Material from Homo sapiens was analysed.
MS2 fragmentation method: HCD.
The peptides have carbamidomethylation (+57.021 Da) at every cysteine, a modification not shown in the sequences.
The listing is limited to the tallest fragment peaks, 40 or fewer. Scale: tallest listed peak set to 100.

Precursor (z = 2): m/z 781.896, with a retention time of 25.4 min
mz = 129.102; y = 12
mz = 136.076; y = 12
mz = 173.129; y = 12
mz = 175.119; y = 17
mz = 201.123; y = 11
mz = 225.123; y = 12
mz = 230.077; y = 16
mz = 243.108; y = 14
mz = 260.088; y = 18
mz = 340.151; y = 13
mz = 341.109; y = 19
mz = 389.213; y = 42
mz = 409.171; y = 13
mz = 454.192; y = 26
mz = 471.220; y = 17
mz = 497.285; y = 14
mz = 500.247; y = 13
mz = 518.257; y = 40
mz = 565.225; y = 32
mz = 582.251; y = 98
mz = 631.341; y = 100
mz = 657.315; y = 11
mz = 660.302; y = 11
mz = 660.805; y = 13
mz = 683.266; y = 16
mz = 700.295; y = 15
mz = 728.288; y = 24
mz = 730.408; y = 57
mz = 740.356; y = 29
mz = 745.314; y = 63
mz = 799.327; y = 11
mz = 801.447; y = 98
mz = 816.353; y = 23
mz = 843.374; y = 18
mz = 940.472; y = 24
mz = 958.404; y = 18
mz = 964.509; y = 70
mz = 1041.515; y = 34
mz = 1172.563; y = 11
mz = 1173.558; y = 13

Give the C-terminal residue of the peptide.
K, that is, lysine.

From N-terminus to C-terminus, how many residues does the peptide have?
Residues: 13.

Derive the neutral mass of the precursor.
With 1.00728 as the proton mass, (m/z − 1.00728) × 2 = 1561.777 Da.

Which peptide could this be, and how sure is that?
QLDNQYAVLENQK
Estimated probability: 0.99

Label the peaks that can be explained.
389.213 -> y3, 518.257 -> y4, 631.341 -> y5, 730.408 -> y6, 801.447 -> y7, 964.509 -> y8, 471.220 -> b4, 129.102 -> y1-H2O, 500.247 -> y4-H2O, 225.123 -> b2-NH3, 340.151 -> b3-NH3, 454.192 -> b4-NH3, 582.251 -> b5-NH3, 745.314 -> b6-NH3, 816.353 -> b7-NH3, 230.077 -> internal DN, 243.108 -> internal NQ, 136.076 -> imm(Y)
Likely co-fragmented peptide: SGDEMTSLSEYVSR (2+, m/z 780.85): 175.119 -> y1, 260.088 -> b3, 740.356 -> y6, 940.472 -> y8, 1041.515 -> y9, 1172.563 -> y10